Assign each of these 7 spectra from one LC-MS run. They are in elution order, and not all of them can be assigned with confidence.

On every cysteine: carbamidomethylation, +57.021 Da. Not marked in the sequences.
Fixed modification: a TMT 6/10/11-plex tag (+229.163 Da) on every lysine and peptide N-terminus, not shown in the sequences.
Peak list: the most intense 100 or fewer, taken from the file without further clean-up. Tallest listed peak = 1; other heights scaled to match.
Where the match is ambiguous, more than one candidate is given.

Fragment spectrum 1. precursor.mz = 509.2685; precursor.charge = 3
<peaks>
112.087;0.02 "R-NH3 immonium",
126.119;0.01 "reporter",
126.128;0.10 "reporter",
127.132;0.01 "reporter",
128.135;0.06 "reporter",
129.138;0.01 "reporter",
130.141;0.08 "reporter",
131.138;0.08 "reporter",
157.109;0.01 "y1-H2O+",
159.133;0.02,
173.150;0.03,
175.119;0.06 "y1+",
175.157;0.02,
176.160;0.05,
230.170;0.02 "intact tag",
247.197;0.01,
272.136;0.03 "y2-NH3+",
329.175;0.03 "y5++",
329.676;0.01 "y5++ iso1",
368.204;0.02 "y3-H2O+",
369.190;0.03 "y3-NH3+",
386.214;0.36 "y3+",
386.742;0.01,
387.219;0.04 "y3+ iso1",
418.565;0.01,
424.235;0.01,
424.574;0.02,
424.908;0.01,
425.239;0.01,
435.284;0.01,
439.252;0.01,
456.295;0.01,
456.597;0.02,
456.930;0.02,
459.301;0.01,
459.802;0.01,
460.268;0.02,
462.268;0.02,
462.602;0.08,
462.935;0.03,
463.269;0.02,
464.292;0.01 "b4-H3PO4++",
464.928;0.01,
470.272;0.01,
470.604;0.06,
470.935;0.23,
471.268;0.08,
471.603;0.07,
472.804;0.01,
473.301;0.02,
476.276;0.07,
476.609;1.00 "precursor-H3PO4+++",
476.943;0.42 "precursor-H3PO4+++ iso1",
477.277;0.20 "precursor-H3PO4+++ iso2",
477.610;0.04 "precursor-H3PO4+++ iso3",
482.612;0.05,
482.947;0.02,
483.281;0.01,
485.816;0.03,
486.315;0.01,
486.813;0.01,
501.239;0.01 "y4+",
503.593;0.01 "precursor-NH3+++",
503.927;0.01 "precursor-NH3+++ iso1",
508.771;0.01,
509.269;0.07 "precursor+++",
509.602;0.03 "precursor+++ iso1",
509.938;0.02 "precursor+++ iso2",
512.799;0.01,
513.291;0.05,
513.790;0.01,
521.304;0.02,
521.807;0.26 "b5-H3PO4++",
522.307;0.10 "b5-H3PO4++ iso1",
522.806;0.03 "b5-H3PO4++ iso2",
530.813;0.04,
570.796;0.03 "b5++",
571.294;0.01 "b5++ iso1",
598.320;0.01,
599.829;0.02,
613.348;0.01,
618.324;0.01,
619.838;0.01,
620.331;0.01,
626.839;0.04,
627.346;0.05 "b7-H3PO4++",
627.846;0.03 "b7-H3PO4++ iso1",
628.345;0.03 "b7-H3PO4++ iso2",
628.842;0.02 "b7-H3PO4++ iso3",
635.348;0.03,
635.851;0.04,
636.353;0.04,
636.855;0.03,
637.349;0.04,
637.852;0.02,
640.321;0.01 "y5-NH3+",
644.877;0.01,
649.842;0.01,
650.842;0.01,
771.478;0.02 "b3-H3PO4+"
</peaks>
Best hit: S(ph)KDRDPNR [99%]

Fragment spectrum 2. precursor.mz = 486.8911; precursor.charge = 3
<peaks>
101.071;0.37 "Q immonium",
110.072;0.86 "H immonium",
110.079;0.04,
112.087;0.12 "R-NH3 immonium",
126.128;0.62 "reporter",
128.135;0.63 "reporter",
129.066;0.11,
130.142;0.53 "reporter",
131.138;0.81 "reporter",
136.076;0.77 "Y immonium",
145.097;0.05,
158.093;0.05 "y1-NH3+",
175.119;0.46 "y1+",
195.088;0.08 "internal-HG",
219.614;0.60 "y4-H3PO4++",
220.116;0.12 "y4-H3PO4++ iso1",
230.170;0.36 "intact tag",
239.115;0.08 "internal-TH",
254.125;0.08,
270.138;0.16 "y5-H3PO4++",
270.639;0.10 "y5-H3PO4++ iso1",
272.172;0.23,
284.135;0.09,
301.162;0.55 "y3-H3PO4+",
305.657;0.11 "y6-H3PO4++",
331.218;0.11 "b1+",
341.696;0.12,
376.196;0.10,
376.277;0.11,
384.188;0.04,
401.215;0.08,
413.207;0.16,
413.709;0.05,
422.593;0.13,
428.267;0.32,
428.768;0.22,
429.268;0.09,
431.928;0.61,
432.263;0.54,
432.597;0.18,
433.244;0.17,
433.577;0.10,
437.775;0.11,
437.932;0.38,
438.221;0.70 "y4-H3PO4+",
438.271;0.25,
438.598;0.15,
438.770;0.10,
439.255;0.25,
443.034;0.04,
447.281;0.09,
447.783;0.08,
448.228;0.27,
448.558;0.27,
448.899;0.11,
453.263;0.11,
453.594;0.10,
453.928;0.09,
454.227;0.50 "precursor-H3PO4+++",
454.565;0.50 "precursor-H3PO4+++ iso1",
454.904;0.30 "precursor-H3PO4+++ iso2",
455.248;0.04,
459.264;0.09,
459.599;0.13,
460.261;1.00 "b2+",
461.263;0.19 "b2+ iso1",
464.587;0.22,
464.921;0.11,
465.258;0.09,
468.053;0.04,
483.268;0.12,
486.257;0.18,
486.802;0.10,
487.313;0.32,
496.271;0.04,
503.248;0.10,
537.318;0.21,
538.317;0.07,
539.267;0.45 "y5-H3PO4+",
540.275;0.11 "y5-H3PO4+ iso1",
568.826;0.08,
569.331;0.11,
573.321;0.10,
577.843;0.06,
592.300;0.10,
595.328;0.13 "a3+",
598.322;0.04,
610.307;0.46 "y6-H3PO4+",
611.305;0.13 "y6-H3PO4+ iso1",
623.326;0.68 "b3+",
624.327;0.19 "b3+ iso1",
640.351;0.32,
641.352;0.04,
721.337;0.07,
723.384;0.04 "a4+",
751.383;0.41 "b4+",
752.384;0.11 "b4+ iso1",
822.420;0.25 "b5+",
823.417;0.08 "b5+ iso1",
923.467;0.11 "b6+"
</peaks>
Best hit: TEYQATHGS(ph)R [99%]

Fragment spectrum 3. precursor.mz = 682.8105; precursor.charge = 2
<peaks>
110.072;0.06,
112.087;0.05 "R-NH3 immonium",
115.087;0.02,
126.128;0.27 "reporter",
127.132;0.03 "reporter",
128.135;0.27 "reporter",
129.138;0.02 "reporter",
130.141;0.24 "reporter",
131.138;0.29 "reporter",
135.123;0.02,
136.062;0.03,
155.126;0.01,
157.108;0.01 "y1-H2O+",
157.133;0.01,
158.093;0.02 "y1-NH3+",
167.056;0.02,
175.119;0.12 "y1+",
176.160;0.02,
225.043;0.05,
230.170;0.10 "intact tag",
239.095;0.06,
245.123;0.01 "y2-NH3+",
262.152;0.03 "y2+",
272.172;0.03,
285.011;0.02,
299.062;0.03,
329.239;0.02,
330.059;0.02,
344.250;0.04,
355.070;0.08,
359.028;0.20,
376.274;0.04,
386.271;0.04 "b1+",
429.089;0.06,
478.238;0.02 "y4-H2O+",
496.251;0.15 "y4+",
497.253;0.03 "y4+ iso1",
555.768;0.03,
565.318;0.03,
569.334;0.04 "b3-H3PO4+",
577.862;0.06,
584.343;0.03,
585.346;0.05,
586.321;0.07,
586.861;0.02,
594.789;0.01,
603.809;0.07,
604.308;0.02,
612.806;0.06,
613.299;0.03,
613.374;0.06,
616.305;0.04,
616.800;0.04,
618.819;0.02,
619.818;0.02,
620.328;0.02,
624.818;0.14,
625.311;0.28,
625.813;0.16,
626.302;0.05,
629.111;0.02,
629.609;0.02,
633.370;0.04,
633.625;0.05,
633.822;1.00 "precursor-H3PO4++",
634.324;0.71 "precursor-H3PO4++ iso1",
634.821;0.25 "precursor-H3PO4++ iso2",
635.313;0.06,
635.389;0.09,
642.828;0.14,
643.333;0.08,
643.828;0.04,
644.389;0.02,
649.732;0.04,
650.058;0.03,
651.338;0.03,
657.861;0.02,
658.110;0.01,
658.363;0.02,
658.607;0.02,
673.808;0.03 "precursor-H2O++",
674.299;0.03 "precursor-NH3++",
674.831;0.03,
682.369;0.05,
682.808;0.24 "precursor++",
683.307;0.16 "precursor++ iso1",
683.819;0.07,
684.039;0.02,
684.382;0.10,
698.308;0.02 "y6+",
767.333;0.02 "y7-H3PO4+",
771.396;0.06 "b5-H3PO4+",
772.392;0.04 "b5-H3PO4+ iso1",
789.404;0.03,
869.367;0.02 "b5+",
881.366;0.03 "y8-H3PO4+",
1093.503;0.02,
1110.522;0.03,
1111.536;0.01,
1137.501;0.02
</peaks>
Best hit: RNS(ph)SDSFSR [95%]

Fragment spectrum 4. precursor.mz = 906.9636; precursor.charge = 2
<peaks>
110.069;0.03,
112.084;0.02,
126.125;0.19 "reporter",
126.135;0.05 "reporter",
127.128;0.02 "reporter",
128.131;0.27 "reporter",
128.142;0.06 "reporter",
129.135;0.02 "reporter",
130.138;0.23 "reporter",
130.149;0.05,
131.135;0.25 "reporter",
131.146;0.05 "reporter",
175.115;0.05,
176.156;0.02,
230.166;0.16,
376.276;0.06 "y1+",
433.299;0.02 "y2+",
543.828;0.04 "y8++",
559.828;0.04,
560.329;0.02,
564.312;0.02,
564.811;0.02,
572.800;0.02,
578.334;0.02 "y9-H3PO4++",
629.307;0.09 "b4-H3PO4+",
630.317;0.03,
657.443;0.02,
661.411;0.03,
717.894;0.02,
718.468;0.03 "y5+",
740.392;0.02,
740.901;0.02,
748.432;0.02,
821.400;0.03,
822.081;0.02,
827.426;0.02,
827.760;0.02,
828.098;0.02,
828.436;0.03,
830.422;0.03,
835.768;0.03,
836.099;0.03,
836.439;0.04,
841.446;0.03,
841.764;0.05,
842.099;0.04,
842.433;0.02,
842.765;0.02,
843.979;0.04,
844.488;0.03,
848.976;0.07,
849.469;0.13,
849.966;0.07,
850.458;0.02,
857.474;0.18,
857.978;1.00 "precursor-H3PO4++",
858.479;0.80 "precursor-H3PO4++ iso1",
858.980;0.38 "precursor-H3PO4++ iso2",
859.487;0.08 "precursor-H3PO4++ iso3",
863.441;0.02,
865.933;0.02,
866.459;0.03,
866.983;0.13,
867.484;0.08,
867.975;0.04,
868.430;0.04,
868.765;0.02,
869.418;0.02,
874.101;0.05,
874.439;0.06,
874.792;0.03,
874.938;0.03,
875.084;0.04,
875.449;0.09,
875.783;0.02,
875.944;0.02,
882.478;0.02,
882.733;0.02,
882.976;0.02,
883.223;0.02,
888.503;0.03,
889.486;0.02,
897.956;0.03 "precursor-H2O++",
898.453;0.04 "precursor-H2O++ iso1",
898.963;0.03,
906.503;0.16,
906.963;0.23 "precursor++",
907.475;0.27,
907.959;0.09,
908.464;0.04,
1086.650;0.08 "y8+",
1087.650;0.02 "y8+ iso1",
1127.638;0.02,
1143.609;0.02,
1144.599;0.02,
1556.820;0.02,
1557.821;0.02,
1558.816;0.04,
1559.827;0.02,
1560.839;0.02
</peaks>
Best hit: SNES(ph)PRDSVVGK [95%]

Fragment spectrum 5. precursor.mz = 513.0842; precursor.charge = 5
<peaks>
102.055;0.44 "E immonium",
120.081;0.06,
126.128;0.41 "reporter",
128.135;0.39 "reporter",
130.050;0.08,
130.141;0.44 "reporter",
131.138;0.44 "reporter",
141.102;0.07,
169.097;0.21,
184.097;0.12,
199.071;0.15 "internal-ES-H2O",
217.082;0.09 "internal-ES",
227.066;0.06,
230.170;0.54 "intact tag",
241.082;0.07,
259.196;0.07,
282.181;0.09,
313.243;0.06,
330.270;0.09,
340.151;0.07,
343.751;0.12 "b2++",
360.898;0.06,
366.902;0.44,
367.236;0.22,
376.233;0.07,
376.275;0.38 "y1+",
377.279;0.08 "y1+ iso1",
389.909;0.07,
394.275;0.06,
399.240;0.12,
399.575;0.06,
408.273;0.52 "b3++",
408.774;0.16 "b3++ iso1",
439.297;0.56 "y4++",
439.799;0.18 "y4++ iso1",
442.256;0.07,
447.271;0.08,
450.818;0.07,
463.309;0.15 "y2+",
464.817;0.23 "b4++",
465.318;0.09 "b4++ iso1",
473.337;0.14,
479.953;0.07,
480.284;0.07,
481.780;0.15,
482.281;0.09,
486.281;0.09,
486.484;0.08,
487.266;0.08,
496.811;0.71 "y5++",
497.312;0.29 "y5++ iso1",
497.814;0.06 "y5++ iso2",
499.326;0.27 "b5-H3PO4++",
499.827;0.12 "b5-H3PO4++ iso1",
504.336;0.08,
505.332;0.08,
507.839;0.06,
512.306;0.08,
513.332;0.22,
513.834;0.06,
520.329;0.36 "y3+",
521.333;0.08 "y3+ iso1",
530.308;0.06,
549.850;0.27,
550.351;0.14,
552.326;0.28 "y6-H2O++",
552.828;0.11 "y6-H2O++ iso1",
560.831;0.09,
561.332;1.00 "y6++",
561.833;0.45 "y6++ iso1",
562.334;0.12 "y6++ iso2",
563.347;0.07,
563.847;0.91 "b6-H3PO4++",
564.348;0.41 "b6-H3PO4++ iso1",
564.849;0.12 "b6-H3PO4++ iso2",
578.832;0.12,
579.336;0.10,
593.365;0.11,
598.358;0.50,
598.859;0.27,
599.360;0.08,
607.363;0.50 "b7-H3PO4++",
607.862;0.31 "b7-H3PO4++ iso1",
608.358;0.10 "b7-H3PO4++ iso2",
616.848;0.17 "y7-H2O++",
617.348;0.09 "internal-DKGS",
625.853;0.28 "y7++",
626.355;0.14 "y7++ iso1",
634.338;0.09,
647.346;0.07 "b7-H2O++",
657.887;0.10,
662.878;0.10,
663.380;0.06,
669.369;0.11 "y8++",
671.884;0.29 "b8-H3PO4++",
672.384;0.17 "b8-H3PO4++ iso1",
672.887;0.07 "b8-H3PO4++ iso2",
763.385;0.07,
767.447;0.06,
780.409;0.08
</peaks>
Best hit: KVELS(ph)ESEEDKGSK [98%]

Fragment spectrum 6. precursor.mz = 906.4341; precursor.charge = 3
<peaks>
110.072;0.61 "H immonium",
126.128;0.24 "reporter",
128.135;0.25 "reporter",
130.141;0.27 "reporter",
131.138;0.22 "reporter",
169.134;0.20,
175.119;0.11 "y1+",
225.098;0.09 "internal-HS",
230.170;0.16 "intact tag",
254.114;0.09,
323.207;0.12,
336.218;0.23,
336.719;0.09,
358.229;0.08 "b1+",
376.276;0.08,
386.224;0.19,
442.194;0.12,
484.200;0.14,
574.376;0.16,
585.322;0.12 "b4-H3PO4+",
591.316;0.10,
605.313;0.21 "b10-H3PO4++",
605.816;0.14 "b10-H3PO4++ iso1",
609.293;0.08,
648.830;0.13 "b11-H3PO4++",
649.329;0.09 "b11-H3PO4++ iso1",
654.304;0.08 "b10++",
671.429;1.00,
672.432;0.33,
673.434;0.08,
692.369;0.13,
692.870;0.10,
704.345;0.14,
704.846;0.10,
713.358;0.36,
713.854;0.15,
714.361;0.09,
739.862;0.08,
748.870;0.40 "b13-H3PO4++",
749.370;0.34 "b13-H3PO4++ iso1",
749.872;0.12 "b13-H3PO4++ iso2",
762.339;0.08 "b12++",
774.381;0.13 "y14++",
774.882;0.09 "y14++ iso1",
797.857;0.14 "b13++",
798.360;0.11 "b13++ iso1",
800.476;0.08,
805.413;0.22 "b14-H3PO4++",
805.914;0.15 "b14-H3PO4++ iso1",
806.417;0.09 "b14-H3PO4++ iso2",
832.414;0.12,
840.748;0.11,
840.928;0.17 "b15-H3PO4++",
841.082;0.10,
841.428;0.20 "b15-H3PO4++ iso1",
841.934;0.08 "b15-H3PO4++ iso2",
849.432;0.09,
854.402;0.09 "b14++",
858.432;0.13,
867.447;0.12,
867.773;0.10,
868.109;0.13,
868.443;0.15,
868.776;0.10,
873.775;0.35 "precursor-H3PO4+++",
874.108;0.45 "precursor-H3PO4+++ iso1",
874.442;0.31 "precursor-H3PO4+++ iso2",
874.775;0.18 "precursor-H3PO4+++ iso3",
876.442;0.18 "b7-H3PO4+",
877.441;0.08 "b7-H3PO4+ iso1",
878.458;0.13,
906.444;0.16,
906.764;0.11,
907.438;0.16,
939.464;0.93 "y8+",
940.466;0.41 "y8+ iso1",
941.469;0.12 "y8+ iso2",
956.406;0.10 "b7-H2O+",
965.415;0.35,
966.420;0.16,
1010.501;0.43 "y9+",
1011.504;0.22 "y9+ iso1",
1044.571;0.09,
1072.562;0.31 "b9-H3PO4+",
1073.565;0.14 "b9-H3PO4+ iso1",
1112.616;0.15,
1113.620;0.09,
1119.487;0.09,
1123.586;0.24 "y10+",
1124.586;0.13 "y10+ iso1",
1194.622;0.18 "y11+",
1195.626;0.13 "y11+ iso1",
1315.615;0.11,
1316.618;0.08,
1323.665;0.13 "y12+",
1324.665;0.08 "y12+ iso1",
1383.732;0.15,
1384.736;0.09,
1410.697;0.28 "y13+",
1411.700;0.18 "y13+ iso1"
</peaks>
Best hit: QSAS(ph)FGSPVHSEALAPESVSHQR [75%]; alternatively QS(ph)ASFGSPVHSEALAPESVSHQR [15%]; alternatively QSASFGS(ph)PVHSEALAPESVSHQR [10%]

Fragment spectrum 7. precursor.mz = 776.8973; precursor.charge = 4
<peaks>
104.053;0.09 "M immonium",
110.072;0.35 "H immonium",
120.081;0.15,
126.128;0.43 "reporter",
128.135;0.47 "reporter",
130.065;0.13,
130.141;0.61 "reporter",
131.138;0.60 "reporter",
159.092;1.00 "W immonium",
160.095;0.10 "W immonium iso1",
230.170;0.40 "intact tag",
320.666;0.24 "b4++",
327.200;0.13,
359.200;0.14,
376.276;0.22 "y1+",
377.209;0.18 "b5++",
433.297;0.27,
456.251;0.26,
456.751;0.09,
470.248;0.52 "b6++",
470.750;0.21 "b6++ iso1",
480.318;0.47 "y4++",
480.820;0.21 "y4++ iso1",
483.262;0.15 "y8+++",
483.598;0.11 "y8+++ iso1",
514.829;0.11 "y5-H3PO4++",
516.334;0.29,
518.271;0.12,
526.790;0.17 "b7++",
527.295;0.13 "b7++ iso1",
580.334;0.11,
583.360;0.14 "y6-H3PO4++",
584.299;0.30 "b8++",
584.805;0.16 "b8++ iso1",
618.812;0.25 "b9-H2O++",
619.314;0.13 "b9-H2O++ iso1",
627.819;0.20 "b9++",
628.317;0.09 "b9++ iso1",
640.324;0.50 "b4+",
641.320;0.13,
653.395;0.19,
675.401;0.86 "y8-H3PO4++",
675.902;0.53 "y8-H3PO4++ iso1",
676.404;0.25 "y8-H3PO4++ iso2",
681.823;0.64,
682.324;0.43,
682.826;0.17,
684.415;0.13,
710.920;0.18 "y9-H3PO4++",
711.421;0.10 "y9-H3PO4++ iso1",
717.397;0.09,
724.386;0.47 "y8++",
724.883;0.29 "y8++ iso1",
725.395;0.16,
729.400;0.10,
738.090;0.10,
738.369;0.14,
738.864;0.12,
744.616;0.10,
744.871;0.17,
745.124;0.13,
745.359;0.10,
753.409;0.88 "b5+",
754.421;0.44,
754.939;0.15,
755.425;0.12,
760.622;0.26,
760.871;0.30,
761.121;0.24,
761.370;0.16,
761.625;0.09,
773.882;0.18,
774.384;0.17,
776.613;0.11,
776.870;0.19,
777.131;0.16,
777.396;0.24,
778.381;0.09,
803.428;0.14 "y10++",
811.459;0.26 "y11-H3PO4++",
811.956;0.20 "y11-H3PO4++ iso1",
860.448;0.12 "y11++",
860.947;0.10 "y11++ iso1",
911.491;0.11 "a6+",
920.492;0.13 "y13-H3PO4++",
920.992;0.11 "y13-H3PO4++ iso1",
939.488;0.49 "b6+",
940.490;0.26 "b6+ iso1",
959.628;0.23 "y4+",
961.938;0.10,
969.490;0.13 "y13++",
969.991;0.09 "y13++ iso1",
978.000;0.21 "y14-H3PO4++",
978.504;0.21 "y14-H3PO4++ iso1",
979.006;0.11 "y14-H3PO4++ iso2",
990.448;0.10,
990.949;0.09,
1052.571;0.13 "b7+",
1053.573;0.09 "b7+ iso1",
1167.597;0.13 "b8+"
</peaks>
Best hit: HGTDLWIDSMNSAPSHS(ph)PEKK [90%]

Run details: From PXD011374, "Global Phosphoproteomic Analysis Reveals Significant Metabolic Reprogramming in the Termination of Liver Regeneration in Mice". Sampled organism(s): Mus musculus. Sample details: material: liver; extract: phosphopeptides (IMAC enrichment). Proteolysis was carried out with trypsin. Acquisition details: instrument Q Exactive Plus, fragmentation HCD.